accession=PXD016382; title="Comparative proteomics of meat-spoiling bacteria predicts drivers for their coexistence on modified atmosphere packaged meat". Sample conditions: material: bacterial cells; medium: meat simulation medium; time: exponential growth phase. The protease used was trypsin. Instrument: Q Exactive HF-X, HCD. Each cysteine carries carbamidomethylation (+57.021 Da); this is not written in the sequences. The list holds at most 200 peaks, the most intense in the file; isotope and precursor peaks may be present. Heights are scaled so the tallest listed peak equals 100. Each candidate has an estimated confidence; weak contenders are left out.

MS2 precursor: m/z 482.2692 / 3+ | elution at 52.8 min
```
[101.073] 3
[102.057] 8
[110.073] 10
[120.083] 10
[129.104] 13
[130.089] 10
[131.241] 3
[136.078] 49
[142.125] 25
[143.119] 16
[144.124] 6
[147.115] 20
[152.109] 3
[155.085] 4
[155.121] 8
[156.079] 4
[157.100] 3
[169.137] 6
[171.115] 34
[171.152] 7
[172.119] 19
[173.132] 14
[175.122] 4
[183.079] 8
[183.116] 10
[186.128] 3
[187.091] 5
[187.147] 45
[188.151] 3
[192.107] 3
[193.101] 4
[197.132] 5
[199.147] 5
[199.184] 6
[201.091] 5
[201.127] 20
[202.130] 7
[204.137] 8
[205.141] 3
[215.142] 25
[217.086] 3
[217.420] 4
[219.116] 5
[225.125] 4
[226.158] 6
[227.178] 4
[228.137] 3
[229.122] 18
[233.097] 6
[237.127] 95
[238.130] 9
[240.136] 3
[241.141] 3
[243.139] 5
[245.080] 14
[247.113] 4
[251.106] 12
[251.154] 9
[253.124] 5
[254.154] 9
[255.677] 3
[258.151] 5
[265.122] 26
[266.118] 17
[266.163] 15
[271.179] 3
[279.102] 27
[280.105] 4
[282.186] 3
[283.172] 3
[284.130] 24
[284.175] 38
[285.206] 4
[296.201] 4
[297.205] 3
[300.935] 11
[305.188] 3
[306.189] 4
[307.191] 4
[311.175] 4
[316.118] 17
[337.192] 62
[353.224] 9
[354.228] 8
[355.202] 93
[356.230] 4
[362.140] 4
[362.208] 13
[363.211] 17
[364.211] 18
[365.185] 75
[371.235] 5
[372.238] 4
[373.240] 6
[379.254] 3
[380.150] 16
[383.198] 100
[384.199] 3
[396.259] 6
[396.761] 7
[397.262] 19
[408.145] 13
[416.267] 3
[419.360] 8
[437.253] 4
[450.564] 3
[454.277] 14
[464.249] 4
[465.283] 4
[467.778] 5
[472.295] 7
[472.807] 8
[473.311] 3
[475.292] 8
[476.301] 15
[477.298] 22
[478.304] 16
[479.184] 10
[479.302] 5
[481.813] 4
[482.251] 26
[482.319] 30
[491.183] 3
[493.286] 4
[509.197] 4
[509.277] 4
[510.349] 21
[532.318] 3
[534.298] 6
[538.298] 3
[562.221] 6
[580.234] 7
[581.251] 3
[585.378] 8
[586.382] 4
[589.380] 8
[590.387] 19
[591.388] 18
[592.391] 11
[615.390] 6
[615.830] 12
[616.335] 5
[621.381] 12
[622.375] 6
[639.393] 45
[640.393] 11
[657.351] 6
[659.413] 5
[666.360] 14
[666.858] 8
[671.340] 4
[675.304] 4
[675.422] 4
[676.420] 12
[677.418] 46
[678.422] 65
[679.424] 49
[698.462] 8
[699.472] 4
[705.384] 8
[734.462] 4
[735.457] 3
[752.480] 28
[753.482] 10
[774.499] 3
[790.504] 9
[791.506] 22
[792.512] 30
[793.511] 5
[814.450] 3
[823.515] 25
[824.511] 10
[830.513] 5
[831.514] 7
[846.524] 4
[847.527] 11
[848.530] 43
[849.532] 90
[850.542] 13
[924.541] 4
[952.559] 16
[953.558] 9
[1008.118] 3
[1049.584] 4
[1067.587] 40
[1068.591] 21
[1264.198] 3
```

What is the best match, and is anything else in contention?
* ITYDEAIELLHK | 99%

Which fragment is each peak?
y1 at 147.12, y2 at 284.18, y3 at 397.26, y4 at 510.35, y4 2+ at 255.68, y5 at 639.39, y6 at 752.48, y7 at 823.52, y8 at 952.56, y9 at 1067.59, y9 2+ at 534.30, y10 2+ at 615.83, y11 2+ at 666.36, b2 at 215.14, y1-H2O at 129.10, y1-NH3 at 130.09, y2-H2O at 266.16, y3-H2O at 379.25, y5-H2O at 621.38, y6-H2O at 734.46, y8-H2O 2+ at 467.78, y9-H2O at 1049.58, y11-H2O 2+ at 657.35, b2-H2O at 197.13, b6-H2O at 675.30, a2 at 187.15, int(DEA) at 316.12, int(TYD-H2O) at 362.14, int(TYD) at 380.15, int(YDE) at 408.15, int(YDEA) at 479.18, int(ELLH) at 493.29, int(TYDE) at 509.20, E immonium at 102.06, H immonium at 110.07, Y immonium at 136.08, a2 iso1 at 188.15, y10 2+ iso1 at 616.34, y5 iso1 at 640.39, y11 2+ iso1 at 666.86, y6 iso1 at 753.48, y7 iso1 at 824.51, y8 iso1 at 953.56, y9 iso1 at 1068.59

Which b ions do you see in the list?
b2.